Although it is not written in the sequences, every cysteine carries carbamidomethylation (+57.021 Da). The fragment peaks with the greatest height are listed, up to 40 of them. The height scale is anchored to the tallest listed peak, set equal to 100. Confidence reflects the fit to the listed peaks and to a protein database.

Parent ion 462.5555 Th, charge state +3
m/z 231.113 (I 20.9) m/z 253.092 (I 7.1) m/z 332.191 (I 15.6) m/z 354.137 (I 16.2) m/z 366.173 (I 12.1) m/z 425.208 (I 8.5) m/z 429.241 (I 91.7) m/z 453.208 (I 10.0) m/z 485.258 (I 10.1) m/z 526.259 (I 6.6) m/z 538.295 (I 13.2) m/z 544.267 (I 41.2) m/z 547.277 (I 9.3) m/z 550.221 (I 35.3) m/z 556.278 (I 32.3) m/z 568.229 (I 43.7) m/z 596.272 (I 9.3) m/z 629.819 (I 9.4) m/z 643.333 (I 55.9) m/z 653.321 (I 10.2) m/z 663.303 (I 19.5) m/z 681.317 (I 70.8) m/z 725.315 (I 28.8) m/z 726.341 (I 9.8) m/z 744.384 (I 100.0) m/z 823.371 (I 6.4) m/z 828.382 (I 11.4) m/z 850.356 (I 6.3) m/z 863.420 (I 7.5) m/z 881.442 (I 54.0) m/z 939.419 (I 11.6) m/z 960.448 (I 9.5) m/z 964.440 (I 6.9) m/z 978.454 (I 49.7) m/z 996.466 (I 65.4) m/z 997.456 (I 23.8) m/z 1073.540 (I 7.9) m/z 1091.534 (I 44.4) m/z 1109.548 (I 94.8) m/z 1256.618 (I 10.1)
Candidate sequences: {"EFIDHTVDPNAK": "confident, 99%"}
Chemical formula: C61H92N16O21
Calculated mass: 1384.6623 Da
Intensity explained: 66%
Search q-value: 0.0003
Taxon: Periconia digitata
Observed mass: 1384.645 Da
Residues the ladder does not order: N10-K12
Peak annotations:
| m/z | ion |
|---|---|
| 332.191 | y3 |
| 429.241 | y4 |
| 544.267 | y5 |
| 643.333 | y6 |
| 744.384 | y7 |
| 881.442 | y8 |
| 996.466 | y9 |
| 1109.548 | y10 |
| 1256.618 | y11 |
| 526.259 | y5-H2O |
| 863.420 | y8-H2O |
| 978.454 | y9-H2O |
| 1091.534 | y10-H2O |
| 725.315 | b6-H2O |
| 939.419 | b8-H2O |
| 253.092 | int DH |
| 354.137 | int DHT |
| 366.173 | int IDH |
| 453.208 | int DHTV |

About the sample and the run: Taxon: Periconia digitata. For digestion, trypsin was used. Measured on timsTOF Pro.